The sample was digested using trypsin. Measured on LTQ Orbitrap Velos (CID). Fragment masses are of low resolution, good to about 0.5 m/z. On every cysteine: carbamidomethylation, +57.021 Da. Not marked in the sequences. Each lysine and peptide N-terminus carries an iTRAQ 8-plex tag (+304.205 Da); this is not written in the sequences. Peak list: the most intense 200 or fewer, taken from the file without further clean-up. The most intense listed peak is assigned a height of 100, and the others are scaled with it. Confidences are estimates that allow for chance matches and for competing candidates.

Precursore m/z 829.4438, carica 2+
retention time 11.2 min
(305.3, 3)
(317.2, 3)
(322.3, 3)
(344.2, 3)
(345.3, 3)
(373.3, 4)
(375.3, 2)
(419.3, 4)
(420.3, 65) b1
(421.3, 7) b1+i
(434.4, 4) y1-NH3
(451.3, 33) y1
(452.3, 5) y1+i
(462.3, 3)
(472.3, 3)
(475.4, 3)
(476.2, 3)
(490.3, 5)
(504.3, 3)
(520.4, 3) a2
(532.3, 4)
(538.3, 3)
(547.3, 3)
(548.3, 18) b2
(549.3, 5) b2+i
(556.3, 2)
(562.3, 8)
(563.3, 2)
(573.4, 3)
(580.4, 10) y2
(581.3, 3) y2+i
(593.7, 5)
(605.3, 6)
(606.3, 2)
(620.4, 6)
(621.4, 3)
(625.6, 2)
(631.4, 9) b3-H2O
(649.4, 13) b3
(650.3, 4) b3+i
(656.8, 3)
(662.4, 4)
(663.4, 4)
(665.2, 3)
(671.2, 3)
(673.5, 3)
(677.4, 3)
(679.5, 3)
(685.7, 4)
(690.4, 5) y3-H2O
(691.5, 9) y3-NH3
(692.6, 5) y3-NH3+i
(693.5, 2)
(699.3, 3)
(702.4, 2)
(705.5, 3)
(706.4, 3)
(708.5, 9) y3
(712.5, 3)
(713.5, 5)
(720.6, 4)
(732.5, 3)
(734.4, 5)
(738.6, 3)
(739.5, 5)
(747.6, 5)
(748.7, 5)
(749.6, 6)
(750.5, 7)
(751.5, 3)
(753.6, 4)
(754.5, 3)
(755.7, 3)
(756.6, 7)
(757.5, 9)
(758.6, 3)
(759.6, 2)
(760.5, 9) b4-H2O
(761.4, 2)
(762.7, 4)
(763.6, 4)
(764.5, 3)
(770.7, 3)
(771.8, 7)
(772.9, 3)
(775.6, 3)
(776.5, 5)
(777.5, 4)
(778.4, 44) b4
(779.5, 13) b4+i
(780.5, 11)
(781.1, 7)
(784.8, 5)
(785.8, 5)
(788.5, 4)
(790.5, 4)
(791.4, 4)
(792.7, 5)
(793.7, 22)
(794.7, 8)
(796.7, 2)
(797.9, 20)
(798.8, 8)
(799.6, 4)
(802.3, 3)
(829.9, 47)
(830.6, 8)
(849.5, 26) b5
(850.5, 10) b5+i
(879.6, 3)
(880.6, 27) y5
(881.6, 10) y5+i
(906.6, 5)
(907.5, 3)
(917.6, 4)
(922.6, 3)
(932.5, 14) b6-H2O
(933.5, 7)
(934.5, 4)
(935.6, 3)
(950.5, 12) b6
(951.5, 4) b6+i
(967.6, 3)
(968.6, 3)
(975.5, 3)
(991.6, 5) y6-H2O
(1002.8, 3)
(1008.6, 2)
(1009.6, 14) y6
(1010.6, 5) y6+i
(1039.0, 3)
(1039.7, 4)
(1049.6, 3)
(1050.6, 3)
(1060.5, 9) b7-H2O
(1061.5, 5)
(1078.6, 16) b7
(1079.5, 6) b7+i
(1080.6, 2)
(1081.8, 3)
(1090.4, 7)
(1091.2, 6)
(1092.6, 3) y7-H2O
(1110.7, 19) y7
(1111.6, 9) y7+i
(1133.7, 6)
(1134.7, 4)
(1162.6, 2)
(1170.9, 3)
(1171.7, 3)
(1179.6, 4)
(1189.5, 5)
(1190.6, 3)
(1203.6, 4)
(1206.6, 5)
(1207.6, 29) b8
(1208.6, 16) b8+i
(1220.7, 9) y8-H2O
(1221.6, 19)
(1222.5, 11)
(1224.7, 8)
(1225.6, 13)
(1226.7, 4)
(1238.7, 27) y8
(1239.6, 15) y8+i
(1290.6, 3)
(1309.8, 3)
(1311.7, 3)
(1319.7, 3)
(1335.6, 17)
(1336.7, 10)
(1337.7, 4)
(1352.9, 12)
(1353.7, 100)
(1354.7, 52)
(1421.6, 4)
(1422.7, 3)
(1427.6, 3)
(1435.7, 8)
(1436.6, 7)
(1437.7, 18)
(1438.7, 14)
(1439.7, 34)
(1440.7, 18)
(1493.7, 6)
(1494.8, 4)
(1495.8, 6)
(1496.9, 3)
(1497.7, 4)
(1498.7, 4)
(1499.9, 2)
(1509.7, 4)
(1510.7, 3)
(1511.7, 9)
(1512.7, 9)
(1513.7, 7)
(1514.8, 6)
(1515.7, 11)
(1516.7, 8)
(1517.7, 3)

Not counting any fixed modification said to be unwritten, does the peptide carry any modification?
No, there is none to report.

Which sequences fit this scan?
DQTEATQEK
How sure: 0.99